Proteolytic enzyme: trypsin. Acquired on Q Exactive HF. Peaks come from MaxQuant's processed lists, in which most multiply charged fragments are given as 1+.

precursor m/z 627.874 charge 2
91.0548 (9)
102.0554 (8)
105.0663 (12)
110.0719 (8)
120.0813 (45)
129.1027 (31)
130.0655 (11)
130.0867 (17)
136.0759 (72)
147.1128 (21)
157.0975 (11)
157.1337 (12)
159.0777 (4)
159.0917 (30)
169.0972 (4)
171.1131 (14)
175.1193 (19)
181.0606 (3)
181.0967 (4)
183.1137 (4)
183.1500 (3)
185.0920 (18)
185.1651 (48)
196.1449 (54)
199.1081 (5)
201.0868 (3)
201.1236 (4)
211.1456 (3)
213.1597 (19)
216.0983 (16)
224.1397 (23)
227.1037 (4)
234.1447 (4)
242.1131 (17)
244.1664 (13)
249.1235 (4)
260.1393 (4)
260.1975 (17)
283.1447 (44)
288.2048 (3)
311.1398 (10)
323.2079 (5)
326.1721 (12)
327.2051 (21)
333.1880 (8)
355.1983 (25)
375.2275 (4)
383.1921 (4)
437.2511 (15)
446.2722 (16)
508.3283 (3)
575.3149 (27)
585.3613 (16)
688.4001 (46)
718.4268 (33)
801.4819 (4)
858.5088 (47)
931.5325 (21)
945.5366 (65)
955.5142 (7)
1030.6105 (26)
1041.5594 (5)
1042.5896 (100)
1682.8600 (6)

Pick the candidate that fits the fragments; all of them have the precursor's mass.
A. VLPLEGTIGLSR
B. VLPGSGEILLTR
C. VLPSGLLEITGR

VLPSGLLEITGR, labeled C. In terms of matched b and y ions, the counts are 4 for A, 5 for B and 10 for C.

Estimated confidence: confident, 99%
Labelled peaks: y1 (175.1193); y3 (333.1880); y4 (446.2722); y5 (575.3149); y6 (688.4001); y7 (801.4819); y8 (858.5088); y9 (945.5366); y10 (1042.5896); b2 (213.1597); a2 (185.1651); internal PSG (242.1131); internal LPSG (355.1983); imm E (102.0554)